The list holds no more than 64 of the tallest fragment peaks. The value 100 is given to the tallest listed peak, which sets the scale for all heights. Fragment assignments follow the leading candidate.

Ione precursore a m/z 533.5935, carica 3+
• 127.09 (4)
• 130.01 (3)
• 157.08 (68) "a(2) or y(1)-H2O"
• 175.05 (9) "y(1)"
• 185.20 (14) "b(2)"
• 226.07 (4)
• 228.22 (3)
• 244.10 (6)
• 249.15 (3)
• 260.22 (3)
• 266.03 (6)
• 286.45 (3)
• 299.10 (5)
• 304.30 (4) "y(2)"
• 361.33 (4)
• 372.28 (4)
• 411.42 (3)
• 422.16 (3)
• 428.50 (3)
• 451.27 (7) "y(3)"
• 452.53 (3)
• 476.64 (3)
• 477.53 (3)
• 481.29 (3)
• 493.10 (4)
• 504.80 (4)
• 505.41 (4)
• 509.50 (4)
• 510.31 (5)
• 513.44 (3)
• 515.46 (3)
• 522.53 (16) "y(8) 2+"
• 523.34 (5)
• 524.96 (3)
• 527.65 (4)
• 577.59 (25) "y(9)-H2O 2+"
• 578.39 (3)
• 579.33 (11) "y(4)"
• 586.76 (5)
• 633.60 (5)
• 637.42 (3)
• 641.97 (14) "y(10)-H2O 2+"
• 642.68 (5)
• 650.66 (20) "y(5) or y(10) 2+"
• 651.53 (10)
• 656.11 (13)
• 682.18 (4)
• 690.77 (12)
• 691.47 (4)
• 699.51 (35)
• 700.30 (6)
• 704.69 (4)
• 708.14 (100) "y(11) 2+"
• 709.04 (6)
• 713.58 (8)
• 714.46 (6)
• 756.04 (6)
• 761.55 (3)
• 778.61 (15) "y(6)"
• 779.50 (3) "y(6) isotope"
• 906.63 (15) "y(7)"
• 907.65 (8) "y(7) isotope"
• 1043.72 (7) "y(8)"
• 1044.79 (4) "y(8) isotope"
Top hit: ALNEQHQQAQFER
Conf.: 0.99
Mods: none; Mass error: -0.7 ppm; Backbone bonds with an ion: 8 of 12

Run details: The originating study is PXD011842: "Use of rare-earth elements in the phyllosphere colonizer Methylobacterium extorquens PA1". Derived from Methylorubrum extorquens PA1. Experimental condition: strain: PA1; material: bacterial cells. The peptides come from proteins digested with trypsin. The instrument in this experiment was Orbitrap Fusion; ions were fragmented by HCD. Fragment masses are of low resolution, good to about 0.5 m/z.